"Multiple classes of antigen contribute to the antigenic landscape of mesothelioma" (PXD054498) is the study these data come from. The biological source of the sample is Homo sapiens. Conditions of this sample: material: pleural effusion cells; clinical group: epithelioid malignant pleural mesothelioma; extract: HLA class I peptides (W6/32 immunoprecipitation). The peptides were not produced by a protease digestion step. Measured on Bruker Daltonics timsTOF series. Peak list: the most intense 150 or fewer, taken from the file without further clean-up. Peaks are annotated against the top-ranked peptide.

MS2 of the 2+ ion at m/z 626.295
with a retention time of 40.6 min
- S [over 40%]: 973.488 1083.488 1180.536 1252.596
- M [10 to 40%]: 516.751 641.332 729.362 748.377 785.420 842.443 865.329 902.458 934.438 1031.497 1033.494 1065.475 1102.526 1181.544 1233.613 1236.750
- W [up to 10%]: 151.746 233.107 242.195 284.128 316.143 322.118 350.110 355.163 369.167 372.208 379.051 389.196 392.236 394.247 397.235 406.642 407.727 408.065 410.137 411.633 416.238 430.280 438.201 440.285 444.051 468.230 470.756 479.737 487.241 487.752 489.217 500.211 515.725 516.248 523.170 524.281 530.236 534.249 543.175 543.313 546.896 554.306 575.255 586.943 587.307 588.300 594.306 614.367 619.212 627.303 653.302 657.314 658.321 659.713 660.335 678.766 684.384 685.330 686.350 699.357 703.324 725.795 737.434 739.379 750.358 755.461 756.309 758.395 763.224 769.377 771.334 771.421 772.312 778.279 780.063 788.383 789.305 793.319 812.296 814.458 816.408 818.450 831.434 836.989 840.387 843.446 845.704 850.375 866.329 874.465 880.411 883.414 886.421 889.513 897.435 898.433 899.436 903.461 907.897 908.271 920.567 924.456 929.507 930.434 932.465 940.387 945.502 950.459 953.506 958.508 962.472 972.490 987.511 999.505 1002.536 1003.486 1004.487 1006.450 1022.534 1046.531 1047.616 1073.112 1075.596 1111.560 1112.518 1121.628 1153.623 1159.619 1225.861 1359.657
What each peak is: 1083.488 y9, 1180.536 y10, 973.488 b9, 1102.526 b10, 842.443 b8, 729.362 b7, 1181.544 y10 isotope, 1065.475 y9-H2O, 750.358 y6, 410.137 y3, 843.446 b8 isotope, 897.435 y7, 880.411 y7-NH3, 814.458 a8, 658.321 b6, 355.163 b4, 487.241 b9++, 945.502 a9, 898.433 y7 isotope, 899.436 y7 2nd isotope
Proposed peptide: APGEFRAIMEM
Estimated confidence: 0.99
Modified residues: none
Explained intensity: 36%
Backbone bonds with an ion: 9 of 10
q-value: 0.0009
Taxon: Homo sapiens
Residues the ladder does not order: G3-E4